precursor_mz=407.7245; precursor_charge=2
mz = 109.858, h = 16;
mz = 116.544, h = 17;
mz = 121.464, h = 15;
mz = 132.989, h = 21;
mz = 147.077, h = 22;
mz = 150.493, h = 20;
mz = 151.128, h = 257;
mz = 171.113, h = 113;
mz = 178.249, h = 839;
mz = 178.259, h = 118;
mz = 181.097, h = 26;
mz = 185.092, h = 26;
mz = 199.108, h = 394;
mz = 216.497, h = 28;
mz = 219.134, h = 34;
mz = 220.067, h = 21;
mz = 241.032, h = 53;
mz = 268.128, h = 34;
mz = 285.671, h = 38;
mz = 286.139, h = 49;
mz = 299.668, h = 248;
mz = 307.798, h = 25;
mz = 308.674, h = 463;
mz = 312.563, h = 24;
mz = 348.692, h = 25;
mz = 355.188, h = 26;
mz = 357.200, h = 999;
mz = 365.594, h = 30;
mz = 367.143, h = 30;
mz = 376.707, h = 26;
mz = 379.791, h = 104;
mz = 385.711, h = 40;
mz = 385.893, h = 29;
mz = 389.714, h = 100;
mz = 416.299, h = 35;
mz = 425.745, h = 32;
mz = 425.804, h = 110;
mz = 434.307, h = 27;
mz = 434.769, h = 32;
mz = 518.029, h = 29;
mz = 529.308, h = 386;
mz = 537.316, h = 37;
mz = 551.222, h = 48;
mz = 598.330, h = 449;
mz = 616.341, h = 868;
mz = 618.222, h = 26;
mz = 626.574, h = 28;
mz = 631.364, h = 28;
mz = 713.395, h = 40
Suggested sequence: TPSPRGSL (probable)
Formula: C34H59N11O12 | Calculated monoisotopic mass: 813.4345 Da | Explained intensity: 64% | Bond coverage: 4 of 7
Matched peaks: 171.113 -> a2 | 181.097 -> b2-H2O | 185.092 -> internal-PS | 199.108 -> b2 | 219.134 -> y2 | 268.128 -> b3-H2O | 286.139 -> b3 | 299.668 -> y6-H2O++ | 308.674 -> y6++ | 357.200 -> y7++ | 529.308 -> y5 | 598.330 -> y6-H2O | 616.341 -> y6 | 713.395 -> y7

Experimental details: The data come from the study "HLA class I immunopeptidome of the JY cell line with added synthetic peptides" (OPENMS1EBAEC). The sample material stems from Homo sapiens. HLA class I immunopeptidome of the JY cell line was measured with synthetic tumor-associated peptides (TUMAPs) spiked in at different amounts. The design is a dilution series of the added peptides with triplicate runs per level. Sample conditions: strain: JY cell line. There was no protease digestion in this experiment. Fragmentation = CID.